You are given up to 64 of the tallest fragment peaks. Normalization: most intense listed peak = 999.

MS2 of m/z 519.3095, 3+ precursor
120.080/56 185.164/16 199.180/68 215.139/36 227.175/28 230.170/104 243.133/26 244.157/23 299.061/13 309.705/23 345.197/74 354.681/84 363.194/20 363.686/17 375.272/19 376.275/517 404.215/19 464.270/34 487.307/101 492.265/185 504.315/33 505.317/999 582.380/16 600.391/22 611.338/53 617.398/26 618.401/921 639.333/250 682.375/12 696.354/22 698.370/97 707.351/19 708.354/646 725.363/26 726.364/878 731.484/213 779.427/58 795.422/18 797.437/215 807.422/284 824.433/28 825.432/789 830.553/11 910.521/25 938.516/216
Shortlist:
  (+229.16)-DFFSVILEK(+229.16)	0.99
Molecular formula: C69[13C]8H120N12[15N]2O19
Monoisotopic mass: 1554.9063 Da
Share of listed intensity explained: 94%
Backbone bonds with an ion: 8 of 8
Precursor neutral mass: 1554.907 Da
Order not fixed by the main ion series: none
Fragment annotation: y1 376.28 | y2 505.32 | y3 618.40 | y3²⁺ 309.71 | y4 731.48 | y5 830.55 | b1 345.20 | b2 492.27 | b3 639.33 | b4 726.36 | b5 825.43 | b6 938.52 | y2-H2O 487.31 | y2-H2O²⁺ 244.16 | y3-H2O 600.39 | b4-H2O 708.35 | b5-H2O 807.42 | a2 464.27 | a3 611.34 | a4 698.37 | a5 797.44 | a6 910.52 | IL-CO internal 199.18 | LE-CO internal 215.14 | IL internal 227.18 | LE internal 243.13 | immonium F 120.08 | cleaved tag 230.17

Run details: The material is from Felis catus. Cleavage enzyme: trypsin. The data come from Orbitrap Fusion Lumos.